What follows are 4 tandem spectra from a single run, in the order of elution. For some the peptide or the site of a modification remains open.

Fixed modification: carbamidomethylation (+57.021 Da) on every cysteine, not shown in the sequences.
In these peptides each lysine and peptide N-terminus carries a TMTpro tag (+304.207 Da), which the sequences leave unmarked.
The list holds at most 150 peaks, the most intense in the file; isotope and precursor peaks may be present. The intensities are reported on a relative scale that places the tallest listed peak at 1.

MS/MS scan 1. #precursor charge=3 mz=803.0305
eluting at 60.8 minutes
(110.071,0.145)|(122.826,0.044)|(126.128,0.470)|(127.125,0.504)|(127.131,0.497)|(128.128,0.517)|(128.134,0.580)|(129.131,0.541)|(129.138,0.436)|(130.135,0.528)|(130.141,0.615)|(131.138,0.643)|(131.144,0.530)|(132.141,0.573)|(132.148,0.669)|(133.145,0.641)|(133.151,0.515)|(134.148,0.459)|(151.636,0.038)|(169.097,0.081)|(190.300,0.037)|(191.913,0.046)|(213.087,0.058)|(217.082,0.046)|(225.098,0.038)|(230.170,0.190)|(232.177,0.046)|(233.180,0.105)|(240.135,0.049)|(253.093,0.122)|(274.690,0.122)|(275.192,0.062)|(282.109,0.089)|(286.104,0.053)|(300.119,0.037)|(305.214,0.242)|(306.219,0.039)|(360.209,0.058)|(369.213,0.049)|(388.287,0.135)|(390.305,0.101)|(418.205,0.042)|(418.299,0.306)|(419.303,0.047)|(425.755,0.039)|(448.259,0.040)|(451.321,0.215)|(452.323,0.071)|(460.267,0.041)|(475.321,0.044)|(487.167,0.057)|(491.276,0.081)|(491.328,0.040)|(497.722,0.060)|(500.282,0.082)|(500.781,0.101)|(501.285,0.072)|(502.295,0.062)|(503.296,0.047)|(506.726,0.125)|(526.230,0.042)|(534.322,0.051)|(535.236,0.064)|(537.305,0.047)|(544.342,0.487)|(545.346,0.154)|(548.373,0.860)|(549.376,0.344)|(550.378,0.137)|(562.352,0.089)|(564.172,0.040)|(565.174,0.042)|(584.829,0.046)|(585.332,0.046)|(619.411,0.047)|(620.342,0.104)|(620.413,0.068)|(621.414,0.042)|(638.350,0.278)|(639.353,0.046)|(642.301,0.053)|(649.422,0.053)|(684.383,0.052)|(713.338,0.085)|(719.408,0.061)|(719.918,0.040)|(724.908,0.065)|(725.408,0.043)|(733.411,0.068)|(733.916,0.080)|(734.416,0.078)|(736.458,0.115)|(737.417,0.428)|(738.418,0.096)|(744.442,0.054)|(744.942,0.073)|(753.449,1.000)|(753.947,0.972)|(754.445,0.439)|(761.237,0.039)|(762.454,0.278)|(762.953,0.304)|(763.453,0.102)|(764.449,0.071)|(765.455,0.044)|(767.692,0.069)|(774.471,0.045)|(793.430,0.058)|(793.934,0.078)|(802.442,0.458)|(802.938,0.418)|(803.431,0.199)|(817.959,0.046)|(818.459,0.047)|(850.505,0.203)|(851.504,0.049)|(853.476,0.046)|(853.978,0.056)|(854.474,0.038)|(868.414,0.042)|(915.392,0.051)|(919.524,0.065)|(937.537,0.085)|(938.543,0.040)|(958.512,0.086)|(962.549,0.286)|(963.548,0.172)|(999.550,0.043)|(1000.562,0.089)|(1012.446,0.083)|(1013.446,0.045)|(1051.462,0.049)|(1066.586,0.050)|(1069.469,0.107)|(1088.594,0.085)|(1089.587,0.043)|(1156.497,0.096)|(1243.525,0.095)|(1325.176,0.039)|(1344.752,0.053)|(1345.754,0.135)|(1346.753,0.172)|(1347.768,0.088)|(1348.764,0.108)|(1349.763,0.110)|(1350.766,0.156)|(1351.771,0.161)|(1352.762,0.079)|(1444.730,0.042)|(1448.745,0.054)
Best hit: MTTVLSESS(+79.97)GPSN(+0.98)ASHSSSR
Confidence in the match: 55%
Competing matches: MTTVLSESSGPSNASHS(+79.97)SSR via the M+1 peak (5%); something else (40%)
Matched peaks for the leading candidate: 537.31 is b2 +MT, 638.35 is b3 +T, 737.42 is b4 +V, 850.51 is b5 +L, 937.54 is b6 +S, 1066.59 is b7 +E, 418.21 is y4-H2O, 642.30 is y6-H2O, 713.34 is y7-H2O, 915.39 is y9-H2O, 1012.45 is y10-H2O, 506.73 is y10-H2O 2+, 1069.47 is y11-H2O, 535.24 is y11-H2O 2+, 1156.50 is y12-H3PO4, 1243.53 is y13-H3PO4, 620.34 is b3-H2O, 719.41 is b4-H2O, 919.52 is b6-H2O, 282.11 is internal-PSN(+0.98)-H2O, 300.12 is internal-PSN(+0.98), 110.07 is imm(H), 305.21 is tag ion, 126.13 is reporter ion, 127.13 is reporter ion, 127.13 is reporter ion, 128.13 is reporter ion, 128.13 is reporter ion, 129.13 is reporter ion, 129.14 is reporter ion, 130.14 is reporter ion, 130.14 is reporter ion, 131.14 is reporter ion, 131.14 is reporter ion, 132.14 is reporter ion, 132.15 is reporter ion, 133.15 is reporter ion, 133.15 is reporter ion, 134.15 is reporter ion, 306.22 is tag ion 13C, 639.35 is b3 13C, 738.42 is b4 13C, 851.50 is b5 13C, 938.54 is b6 13C, 1013.45 is y10-H2O 13C

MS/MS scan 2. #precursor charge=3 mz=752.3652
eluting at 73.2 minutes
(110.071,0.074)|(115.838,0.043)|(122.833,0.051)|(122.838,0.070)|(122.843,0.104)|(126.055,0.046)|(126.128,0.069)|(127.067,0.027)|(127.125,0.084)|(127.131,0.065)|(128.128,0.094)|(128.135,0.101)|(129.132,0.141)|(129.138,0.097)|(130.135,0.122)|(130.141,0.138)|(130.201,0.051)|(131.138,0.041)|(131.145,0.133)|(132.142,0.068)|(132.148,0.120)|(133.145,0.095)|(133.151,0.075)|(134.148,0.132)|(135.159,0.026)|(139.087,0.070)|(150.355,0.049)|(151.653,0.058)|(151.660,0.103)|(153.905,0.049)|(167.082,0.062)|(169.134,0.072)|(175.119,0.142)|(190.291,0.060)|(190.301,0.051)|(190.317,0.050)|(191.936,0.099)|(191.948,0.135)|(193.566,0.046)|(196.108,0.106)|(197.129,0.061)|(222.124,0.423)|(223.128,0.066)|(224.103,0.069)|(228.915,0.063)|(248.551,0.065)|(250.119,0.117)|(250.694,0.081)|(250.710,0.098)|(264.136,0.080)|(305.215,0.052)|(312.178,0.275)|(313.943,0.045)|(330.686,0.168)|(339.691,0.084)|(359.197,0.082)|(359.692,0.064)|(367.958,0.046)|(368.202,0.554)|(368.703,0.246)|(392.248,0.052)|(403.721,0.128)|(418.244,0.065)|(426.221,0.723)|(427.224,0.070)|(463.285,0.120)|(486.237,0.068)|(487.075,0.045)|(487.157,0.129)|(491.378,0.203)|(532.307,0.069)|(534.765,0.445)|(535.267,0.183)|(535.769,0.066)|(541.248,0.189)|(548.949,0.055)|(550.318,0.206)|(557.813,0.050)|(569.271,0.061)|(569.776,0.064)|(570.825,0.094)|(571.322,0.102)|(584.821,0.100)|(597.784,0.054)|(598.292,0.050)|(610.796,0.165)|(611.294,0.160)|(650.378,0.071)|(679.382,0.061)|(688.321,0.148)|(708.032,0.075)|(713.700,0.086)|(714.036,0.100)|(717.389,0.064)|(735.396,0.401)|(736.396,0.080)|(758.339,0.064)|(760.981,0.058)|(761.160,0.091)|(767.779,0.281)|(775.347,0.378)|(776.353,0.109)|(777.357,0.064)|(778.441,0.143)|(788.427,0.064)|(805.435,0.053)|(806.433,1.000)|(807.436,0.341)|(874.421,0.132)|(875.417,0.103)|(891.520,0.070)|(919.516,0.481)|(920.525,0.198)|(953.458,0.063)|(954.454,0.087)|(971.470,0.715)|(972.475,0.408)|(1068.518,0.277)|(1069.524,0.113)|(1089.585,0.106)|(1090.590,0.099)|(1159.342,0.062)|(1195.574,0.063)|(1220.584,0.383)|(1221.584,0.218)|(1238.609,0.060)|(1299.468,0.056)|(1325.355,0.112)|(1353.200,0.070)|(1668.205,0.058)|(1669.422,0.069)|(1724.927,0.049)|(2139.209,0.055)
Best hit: SASQGALT(+79.97)SPPVSFN(+0.98)NHR
Confidence in the match: 90%
Competing matches: -
Taxon: Mus musculus
Matched peaks: 175.12 is y1 +R, 312.18 is y2 +H, 426.22 is y3 +N, 541.25 is y4 +N(+0.98), 688.32 is y5 +F, 775.35 is y6 +S, 874.42 is y7 +V, 971.47 is y8 +P, 486.24 is y8 2+, 1068.52 is y9 +P, 534.77 is y9 2+, 392.25 is b1 +S, 463.29 is b2 +A, 550.32 is b3 +S, 735.40 is b5 +QG, 806.43 is b6 +A, 919.52 is b7 +L, 953.46 is y8-H2O, 569.27 is y10-H2O 2+, 532.31 is b3-H2O, 717.39 is b5-H2O, 788.43 is b6-H2O, 1089.59 is b9-H3PO4, 778.44 is a6, 891.52 is a7, 169.13 is internal-PV-CO, 197.13 is internal-PV, 110.07 is imm(H), 305.22 is tag ion, 126.13 is reporter ion, 127.13 is reporter ion, 127.13 is reporter ion, 128.13 is reporter ion, 128.14 is reporter ion, 129.13 is reporter ion, 129.14 is reporter ion, 130.14 is reporter ion, 130.14 is reporter ion, 131.14 is reporter ion, 131.15 is reporter ion, 132.14 is reporter ion, 132.15 is reporter ion, 133.15 is reporter ion, 133.15 is reporter ion, 134.15 is reporter ion, 135.16 is reporter ion, 427.22 is y3 13C, 535.27 is y9 2+ 13C, 535.77 is y9 2+ 13C2, 569.78 is y10-H2O 2+ 13C, 736.40 is b5 13C, 776.35 is y6 13C, 777.36 is y6 13C2, 807.44 is b6 13C, 875.42 is y7 13C, 920.53 is b7 13C, 972.48 is y8 13C, 1069.52 is y9 13C, 1090.59 is b9-H3PO4 13C

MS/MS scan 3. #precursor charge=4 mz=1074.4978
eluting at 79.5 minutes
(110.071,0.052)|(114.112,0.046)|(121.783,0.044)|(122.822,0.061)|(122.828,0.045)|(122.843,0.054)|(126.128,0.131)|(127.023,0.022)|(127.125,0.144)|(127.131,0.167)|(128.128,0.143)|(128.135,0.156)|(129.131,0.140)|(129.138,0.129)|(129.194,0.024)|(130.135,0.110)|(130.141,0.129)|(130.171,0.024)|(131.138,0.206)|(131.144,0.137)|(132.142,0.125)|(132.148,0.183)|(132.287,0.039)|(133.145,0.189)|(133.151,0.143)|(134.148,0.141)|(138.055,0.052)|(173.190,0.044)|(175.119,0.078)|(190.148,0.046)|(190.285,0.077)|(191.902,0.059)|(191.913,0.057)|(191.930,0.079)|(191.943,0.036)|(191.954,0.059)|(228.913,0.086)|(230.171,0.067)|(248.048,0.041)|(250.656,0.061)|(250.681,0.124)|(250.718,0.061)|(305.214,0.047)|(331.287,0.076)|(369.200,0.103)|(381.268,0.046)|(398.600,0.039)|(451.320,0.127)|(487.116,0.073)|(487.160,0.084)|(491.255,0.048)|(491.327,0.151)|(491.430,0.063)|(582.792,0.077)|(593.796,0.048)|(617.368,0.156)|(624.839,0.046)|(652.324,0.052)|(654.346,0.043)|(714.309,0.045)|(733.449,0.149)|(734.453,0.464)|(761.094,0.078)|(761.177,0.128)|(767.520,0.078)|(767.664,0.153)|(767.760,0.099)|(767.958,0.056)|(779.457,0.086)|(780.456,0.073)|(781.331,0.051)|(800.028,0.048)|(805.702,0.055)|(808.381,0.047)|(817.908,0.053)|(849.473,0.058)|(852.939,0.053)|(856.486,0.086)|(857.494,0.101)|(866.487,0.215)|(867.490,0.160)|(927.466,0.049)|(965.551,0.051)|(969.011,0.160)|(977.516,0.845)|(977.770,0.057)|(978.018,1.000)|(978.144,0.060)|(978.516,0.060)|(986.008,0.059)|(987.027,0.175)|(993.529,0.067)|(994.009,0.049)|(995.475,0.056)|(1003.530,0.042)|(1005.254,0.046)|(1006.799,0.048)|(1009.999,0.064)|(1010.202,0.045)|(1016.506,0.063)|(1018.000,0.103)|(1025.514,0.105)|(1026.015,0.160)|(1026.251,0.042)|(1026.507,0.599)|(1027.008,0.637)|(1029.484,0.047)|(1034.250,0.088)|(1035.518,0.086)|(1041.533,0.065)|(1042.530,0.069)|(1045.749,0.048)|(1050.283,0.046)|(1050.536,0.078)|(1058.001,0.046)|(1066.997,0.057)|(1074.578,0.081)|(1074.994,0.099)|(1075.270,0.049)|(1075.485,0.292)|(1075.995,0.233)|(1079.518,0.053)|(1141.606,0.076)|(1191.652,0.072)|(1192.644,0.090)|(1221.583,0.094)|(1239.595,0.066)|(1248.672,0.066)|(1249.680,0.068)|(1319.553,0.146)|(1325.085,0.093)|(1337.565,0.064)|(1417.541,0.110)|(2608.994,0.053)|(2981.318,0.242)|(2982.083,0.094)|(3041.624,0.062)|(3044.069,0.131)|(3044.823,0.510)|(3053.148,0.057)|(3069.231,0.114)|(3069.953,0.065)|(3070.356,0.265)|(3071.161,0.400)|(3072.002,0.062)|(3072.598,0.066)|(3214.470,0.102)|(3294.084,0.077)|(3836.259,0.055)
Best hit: SRS(+79.97)PPSVS(+79.97)PTHDPQSAM(+15.99)DTSLQGAMGPEVSPLTVHGR via the M+1 peak
Confidence in the match: 55%
Competing matches: S(+79.97)RSPPSVS(+79.97)PTHDPQSAM(+15.99)DTSLQGAMGPEVSPLTVHGR via the M+1 peak (15%); SRS(+79.97)PPS(+79.97)VSPTHDPQSAM(+15.99)DTSLQGAMGPEVSPLTVHGR via the M+1 peak (10%); something else (20%)
The doubt is over which residue is modified.
Matched peaks for the leading candidate: 175.12 is y1 +R, 369.20 is y3 +HG, 779.46 is y7, 866.49 is y8 +S, 965.55 is y9 +V, 1191.65 is y11 +PE, 1248.67 is y12 +G, 624.84 is y12 2+, 969.01 is y19 2+, 1026.51 is y20 2+ +D, 849.47 is y8-NH3, 1018.00 is y20-NH3 2+, 617.37 is b3-H3PO4, 582.79 is b8-H3PO4 2+, 110.07 is imm(H), 305.21 is tag ion, 126.13 is reporter ion, 127.13 is reporter ion, 127.13 is reporter ion, 128.13 is reporter ion, 128.14 is reporter ion, 129.13 is reporter ion, 129.14 is reporter ion, 130.14 is reporter ion, 130.14 is reporter ion, 131.14 is reporter ion, 131.14 is reporter ion, 132.14 is reporter ion, 132.15 is reporter ion, 133.15 is reporter ion, 133.15 is reporter ion, 134.15 is reporter ion, 780.46 is y7 13C, 867.49 is y8 13C, 1027.01 is y20 2+ 13C, 1249.68 is y12 13C

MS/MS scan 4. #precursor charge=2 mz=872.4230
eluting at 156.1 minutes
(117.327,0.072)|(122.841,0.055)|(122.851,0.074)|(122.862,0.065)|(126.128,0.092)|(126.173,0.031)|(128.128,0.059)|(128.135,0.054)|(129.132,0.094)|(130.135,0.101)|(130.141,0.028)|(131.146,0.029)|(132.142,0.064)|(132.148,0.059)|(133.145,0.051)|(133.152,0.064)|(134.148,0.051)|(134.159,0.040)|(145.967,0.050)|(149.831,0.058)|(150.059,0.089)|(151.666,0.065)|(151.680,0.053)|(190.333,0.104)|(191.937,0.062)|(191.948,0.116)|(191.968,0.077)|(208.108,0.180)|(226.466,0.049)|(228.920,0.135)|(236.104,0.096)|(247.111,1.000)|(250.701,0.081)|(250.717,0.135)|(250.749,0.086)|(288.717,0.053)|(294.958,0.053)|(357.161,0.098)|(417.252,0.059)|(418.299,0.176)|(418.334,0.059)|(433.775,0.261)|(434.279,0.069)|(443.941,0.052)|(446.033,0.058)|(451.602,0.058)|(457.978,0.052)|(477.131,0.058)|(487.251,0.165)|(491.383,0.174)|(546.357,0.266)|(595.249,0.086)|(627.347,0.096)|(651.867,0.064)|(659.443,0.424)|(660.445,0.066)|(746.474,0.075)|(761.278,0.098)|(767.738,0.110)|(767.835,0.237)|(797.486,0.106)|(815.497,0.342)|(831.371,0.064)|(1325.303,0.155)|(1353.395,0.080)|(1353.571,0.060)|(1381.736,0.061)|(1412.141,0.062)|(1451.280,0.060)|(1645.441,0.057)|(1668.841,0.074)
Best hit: LQISS(+79.97)PPFDQPM
Confidence in the match: 99%
Competing matches: -
Taxon: Mus musculus
Matched peaks: 150.06 is y1 +M, 247.11 is y2 +P, 831.37 is y7, 418.30 is b1 +L, 546.36 is b2 +Q, 659.44 is b3 +I, 746.47 is b4 +S, 357.16 is y3-H2O, 815.50 is b5-H3PO4, 126.13 is reporter ion, 128.13 is reporter ion, 128.14 is reporter ion, 129.13 is reporter ion, 130.14 is reporter ion, 130.14 is reporter ion, 131.15 is reporter ion, 132.14 is reporter ion, 132.15 is reporter ion, 133.15 is reporter ion, 133.15 is reporter ion, 134.15 is reporter ion, 134.16 is reporter ion, 660.45 is b3 13C

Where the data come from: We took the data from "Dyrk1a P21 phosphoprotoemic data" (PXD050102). The material is from Mus musculus. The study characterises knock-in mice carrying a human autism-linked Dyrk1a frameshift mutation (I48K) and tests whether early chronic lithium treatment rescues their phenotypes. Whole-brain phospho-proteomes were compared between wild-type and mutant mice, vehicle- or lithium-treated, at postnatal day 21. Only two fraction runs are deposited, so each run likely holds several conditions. Sample conditions: material: whole brain; time: postnatal day 21; extract: phosphopeptide immunoaffinity enrichment. Protease for the digest: trypsin. Fragmentation: HCD; instrument: Orbitrap Fusion.